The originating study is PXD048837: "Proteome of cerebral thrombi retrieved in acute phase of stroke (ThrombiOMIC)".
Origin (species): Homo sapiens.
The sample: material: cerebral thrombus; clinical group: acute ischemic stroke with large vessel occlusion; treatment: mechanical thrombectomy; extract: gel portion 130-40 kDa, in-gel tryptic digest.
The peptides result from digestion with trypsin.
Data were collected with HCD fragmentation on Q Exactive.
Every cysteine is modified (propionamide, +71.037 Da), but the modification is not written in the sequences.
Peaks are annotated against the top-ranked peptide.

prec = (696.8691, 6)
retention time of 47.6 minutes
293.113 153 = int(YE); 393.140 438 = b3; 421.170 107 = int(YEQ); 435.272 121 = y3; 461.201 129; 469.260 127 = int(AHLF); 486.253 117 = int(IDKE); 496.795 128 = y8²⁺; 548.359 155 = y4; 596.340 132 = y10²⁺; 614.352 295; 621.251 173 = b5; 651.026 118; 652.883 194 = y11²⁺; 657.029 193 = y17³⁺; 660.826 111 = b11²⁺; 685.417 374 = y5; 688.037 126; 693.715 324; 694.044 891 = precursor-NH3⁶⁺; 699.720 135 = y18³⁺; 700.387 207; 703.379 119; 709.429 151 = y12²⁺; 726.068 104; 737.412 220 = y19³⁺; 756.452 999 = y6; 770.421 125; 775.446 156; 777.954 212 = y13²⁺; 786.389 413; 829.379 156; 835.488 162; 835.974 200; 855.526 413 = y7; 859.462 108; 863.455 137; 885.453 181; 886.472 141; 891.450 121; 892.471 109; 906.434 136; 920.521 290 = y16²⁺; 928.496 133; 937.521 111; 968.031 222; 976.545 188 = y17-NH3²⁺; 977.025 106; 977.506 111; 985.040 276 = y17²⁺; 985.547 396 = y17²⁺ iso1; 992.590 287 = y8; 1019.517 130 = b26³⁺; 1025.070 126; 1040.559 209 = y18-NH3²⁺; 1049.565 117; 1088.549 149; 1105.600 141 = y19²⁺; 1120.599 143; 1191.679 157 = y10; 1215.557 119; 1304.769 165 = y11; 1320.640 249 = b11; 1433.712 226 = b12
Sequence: YNDIDLTIDKEIYEQLLQEGIDHLLAQHVAHLFIR
ID confidence: 0.99
Modified residues: none
Elemental formula: C190H295N49O57
Precursor mass error: +0.4 ppm
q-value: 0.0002
Organism: Homo sapiens
Observed mass: 4175.171 Da
Order not fixed by the main ion series: Y1-D3, I4-D5, L6-E11, Y13-L16, G20-D22, F33-R35